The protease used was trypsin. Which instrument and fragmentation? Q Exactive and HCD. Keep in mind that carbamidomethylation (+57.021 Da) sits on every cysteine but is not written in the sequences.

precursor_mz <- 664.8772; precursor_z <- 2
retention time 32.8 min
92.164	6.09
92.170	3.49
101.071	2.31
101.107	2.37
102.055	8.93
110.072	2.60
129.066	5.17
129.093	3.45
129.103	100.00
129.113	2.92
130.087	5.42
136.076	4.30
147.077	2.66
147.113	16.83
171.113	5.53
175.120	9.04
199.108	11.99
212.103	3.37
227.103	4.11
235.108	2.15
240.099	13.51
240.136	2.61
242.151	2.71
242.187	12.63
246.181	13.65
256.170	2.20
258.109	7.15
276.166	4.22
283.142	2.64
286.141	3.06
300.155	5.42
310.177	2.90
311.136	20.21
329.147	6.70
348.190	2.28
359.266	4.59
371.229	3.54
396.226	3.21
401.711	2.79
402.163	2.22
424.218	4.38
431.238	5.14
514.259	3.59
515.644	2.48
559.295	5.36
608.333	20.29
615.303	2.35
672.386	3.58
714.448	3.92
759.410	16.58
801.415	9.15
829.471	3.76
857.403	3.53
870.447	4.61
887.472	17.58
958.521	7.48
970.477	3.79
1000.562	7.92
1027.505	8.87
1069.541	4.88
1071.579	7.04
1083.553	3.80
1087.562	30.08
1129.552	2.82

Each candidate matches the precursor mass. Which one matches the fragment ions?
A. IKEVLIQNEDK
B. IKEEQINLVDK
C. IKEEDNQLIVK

Candidate C: IKEEDNQLIVK. The matched b and y ions number 6 for A, 7 for B and 14 for C.

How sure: confident
Fragment ions:
101.07 imm Q
101.11 imm K
102.06 imm E
129.10 y1-H2O
130.09 y1-NH3
147.11 y1
242.19 b2
246.18 y2
359.27 y3
371.23 b3
608.33 y10++
615.30 b5
714.45 y6
829.47 y7
857.40 b7
958.52 y8
970.48 b8
1069.54 y9-H2O
1083.55 b9
1087.56 y9